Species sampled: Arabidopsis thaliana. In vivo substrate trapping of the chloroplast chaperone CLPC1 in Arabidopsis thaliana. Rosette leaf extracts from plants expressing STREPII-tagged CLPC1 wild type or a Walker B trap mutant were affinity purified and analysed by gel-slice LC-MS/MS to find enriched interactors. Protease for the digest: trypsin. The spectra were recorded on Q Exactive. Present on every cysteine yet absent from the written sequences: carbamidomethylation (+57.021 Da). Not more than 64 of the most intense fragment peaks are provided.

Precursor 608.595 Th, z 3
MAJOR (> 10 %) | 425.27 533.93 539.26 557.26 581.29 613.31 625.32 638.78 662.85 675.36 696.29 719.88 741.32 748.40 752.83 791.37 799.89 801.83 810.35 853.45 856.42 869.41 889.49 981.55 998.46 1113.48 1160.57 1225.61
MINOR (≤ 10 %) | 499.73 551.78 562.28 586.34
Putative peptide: GFDLDYDEKDSSYNR 99%
Chemical formula: C78H110N20O31
Specificity: one end was not made by the enzyme
Order taken from the database: G1-F2, D10-S11, S12-R15
Identified fragments: 539.26 is y4; 741.32 is y6; 869.41 is y7; 998.46 is y8; 499.73 is y8++; 1113.48 is y9; 638.78 is y10++; 696.29 is y11++; 752.83 is y12++; 810.35 is y13++; 801.83 is y13-NH3++